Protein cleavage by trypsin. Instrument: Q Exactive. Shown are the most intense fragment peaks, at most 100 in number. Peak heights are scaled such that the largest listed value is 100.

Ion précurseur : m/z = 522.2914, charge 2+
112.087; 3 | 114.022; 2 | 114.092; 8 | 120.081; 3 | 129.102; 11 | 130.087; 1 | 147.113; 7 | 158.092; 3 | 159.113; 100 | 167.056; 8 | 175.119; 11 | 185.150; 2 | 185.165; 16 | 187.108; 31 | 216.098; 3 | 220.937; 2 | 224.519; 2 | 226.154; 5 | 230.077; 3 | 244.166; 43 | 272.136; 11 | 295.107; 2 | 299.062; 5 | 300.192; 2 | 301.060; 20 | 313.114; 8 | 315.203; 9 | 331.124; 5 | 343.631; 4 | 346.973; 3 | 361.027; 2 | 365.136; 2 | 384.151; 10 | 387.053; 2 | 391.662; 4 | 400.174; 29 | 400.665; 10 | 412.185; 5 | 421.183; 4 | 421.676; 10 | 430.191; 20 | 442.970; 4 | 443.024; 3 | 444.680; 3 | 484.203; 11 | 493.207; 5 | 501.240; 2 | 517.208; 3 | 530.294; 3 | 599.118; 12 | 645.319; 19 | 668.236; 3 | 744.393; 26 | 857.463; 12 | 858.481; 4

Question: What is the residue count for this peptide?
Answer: Residue count: 10.

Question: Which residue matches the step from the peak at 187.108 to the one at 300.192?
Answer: The gap equals 113.084 and corresponds to leucine or isoleucine (L/I), which has a residue mass of 113.084.

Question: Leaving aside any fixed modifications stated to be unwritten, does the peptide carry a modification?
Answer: No modification to report.

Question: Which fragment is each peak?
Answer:
mz,ion
129.102,y1-18
130.087,y1-17
147.113,y1
159.113,a2
187.108,b2
216.098,internal-NT
226.154,y2-18
230.077,internal-DN
244.166,y2
300.192,b3
313.114,internal-DNT-18
315.203,y3
331.124,internal-DNT
430.191,internal-VDNT
530.294,y5
645.319,y6
744.393,y7

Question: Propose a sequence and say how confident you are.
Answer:
* SVIVDNTAPK	secure